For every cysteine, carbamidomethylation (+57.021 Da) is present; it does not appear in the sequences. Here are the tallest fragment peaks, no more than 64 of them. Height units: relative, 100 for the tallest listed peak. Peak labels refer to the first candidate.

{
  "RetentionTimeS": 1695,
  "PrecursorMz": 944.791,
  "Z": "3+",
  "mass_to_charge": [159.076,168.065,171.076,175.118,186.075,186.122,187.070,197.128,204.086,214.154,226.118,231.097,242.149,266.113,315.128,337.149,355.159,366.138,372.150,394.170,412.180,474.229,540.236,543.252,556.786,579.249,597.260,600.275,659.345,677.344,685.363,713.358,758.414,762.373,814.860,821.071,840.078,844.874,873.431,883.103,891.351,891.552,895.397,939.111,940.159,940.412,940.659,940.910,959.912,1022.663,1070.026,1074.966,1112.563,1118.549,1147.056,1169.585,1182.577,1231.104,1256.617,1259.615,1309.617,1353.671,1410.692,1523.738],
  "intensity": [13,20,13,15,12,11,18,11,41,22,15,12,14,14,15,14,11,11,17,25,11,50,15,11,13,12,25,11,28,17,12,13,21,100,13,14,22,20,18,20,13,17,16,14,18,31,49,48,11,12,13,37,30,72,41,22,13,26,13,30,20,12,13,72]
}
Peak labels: 175.12 y_1+, 1410.69 y_13+, 1309.62 b_12+, 1523.74 b_14+, 762.37 b_14++, 171.08 b_2-CH4SO+, 597.26 b_11-NH3++, 939.11 p-NH3+++
Plausible peptides:
  M[+15.9949]SAGQALDHPWVITMAAGSSM[+15.9949]KNLQR, 0.35
  M[+15.9949]SAGQALDHPWVITM[+15.9949]AAGSSMKNLQR, 0.25
The site of the modification is ambiguous.
Observed mass: 2831.351 Da

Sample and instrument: enzyme=trypsin. How were the ions fragmented? By HCD.